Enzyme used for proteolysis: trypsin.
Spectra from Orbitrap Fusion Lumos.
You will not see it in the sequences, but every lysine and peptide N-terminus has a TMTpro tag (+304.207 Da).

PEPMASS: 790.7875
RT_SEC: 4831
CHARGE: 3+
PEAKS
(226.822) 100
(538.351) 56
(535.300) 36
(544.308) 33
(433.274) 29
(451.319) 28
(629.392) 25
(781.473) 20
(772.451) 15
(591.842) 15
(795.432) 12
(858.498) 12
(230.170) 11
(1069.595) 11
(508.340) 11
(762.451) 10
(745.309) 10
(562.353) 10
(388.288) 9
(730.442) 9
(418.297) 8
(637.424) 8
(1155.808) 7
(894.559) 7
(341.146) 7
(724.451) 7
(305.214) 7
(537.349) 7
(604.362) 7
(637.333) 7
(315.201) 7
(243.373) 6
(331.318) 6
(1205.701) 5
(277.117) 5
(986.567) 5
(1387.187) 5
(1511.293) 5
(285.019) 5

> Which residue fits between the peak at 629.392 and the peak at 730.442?
With a residue mass of 101.048, threonine (T) matches the gap of 101.050.

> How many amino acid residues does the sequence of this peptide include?
The peptide has 16 residues.

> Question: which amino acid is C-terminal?
That is lysine (K).

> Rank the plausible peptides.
{"QPVTQQTLFELGSVSK": "high"}

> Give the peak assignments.
m/z 305.214: tag ion
m/z 433.274: b1
m/z 451.319: y1
m/z 538.351: y2
m/z 629.392: b3
m/z 637.424: y3
m/z 724.451: y4
m/z 730.442: b4
m/z 781.473: y5
m/z 858.498: b5
m/z 894.559: y6
m/z 986.567: b6
m/z 1069.595: b7-H2O

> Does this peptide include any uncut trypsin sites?
No missed sites.

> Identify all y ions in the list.
y1, y2, y3, y4, y5 and y6.